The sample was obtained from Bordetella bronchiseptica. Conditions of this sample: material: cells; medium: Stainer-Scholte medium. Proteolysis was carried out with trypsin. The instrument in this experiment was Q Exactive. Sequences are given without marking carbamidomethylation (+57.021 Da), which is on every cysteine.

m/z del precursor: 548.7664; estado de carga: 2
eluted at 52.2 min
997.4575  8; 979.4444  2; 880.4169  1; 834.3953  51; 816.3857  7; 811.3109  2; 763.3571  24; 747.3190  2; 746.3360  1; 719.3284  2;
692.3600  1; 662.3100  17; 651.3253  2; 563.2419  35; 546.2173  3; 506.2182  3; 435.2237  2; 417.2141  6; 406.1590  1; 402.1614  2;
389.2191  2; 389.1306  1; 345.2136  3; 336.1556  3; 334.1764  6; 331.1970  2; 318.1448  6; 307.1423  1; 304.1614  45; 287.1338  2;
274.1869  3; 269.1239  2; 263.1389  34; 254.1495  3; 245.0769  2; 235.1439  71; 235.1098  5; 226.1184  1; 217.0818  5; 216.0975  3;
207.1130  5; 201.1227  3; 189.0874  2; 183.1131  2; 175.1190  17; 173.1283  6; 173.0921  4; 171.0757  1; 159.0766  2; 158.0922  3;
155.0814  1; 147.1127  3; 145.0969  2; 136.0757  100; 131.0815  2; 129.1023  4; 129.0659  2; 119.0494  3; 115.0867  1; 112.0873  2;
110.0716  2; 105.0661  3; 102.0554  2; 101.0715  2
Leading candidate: VYATVGSDER - secure, 99%
Modifications: none
Calculated mass: 1095.5197 Da
Precursor error: -1.3 ppm
Cleavages seen: 8 of 9
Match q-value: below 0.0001
Protein match: NAD(P)H quinone oxidoreductase, PIG3 family (L490_3660, A0ABR4RL30)
Explained peaks:
y1 175.1190
y2 304.1614
y4 506.2182
y5 563.2419
y6 662.3100
y7 763.3571
y8 834.3953
y9 997.4575
b2 263.1389
b3 334.1764
b4 435.2237
y1-17 158.0922
y2-17 287.1338
y3-17 402.1614
y5-17 546.2173
y7-17 746.3360
y8-18 816.3857
y9-18 979.4444
b4-18 417.2141
a2 235.1439
int. AT-28 145.0969
int. AT-18 155.0814
int. AT 173.0921
int. TV-28 173.1283
int. TV-18 183.1131
int. TV 201.1227
int. YA-28 207.1130
int. DE-28 217.0818
int. YA 235.1098
int. DE 245.0769
int. YAT-18 318.1448
int. YAT 336.1556
int. GSDE 389.1306
immonium E 102.0554
immonium R-17 112.0873
immonium Y 136.0757